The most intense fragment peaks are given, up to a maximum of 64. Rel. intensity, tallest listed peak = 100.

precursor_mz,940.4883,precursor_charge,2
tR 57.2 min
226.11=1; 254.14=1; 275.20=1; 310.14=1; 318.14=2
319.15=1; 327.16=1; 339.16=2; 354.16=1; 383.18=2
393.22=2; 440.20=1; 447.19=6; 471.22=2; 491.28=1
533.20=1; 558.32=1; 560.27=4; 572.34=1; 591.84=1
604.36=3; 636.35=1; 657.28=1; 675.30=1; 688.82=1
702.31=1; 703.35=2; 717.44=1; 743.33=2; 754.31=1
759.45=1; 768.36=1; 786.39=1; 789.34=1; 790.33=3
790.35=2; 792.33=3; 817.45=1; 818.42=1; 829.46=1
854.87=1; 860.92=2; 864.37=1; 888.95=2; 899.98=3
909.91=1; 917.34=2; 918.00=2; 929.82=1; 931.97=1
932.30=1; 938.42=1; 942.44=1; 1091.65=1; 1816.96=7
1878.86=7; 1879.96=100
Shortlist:
* M[Oxidation]EAVLDDPYILITDKK, 90%
Mods: oxidation on M1; Calculated mass: 1878.9649 Da; Backbone bonds with an ion: 7 of 15; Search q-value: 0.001; Measured neutral mass: 1878.962 Da; Stretches of unproven order: M1-V4, P8-I10, T13-K16
Assigned peaks: prec = 1879.96, b4 = 447.19, b5 = 560.27, b7 = 790.33, y5 = 604.36, y6 = 717.44, b6 = 675.30, y4 = 491.28, b6-H2O = 657.28, prec-NH3++ = 931.97

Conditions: For digestion, trypsin was used.